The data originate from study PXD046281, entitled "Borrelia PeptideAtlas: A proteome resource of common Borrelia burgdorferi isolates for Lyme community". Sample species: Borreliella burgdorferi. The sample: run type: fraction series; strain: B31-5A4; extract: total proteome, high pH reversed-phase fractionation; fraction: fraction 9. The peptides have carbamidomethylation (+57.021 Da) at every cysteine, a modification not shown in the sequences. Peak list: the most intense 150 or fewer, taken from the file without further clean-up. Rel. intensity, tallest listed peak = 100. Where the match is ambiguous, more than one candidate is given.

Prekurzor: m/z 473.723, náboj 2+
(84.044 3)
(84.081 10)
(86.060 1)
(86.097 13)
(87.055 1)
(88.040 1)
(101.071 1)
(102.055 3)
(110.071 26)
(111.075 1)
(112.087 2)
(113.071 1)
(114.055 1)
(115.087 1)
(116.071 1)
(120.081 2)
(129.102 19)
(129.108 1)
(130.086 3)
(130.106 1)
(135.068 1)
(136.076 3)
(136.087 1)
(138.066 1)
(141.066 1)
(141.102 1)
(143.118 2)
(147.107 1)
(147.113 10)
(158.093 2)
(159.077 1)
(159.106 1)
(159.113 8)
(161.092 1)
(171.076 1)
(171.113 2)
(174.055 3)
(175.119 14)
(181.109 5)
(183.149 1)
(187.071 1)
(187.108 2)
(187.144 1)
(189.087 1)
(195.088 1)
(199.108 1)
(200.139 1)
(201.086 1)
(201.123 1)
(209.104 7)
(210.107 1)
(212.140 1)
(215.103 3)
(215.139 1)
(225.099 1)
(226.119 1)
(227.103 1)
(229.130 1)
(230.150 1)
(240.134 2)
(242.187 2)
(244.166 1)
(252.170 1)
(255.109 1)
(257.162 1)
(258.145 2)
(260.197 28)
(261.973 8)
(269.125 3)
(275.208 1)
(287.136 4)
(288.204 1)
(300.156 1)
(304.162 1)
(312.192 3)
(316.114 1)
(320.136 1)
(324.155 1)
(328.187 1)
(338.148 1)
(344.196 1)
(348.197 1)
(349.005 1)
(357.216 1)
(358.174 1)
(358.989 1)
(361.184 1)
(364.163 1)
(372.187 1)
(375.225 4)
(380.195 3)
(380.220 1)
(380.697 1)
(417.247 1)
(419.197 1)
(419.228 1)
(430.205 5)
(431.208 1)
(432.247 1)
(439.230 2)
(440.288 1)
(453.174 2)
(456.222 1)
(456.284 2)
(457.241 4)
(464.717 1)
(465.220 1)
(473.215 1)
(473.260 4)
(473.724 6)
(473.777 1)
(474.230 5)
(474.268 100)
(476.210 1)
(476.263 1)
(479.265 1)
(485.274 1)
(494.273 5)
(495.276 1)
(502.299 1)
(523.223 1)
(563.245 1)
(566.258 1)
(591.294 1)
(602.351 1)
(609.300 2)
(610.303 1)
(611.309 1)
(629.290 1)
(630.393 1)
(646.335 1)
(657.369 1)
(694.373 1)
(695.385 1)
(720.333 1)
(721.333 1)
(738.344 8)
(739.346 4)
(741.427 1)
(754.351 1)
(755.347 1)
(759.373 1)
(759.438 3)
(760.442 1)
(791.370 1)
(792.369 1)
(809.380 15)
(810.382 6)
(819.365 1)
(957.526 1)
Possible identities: {"KEAY(ph)DIK": 0.99}
Formula: C39H64N9O16P
Theoretical neutral mass: 945.4209 Da
Intensity explained: 26%
Backbone bonds with an ion: 4 of 6
Neutral mass: 945.431 Da
Fragment assignments: y_1 147.113, y_2 260.197, y_3 375.225, b_2 258.145, y_1-H2O 129.102, y_1-NH3 130.086, y_2-H2O 242.187, y_3-H2O 357.216, b_2-H2O 240.134, a_2 230.150, precursor-H2O^2 464.717, precursor^2 473.724, E-H2O immonium 84.044, K-NH3 immonium 84.081, L/I immonium 86.097, D immonium 88.040, E immonium 102.055, Y immonium 136.076, y_1-H2O M+1 130.106, precursor-H2O^2 M+1 465.220, precursor^2 M+1 474.230